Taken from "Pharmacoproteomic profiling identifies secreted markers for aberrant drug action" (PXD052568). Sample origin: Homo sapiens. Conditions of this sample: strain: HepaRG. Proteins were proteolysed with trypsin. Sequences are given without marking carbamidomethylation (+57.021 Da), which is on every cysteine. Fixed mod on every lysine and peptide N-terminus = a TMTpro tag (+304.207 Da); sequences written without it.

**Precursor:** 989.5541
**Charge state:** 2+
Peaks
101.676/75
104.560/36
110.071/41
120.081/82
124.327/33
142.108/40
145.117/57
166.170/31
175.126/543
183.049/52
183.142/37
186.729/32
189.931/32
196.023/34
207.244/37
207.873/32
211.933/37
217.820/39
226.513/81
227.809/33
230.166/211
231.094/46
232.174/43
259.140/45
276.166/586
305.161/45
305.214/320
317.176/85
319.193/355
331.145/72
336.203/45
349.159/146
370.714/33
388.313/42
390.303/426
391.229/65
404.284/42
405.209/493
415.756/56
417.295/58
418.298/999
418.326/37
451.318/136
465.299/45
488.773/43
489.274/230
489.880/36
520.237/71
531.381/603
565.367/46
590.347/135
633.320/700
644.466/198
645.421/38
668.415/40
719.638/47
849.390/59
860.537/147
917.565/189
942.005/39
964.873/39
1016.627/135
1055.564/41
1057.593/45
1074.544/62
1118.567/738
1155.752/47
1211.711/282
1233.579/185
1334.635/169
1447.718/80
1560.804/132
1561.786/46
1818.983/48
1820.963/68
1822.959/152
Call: LIITDGVITDLDETR [99%]
Chemical formula: C80[13C]7H149N19[15N]2O30
Error: -0.9 ppm
Share of listed intensity explained: 59%
Backbone bonds with an ion: 12 of 14
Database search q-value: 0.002
Protein match: Copine-3 (CPNE3, O75131)
Location: 424-438
Precursor neutral mass: 1977.094 Da
Specificity: one end was not made by the enzyme
Order taken from the database: T9-D10, T14-R15
Peak labels: 259.140: y2-NH3, 276.166: y2, 305.214: cleaved tag, 390.303: a1, 405.209: y3, 418.298: b1, 520.237: y4, 531.381: b2, 633.320: y5, 644.466: b3, 849.390: y7, 860.537: b5, 917.565: b6, 1016.627: b7, 1118.567: y10, 1233.579: y11, 1334.635: y12, 1447.718: y13, 1560.804: y14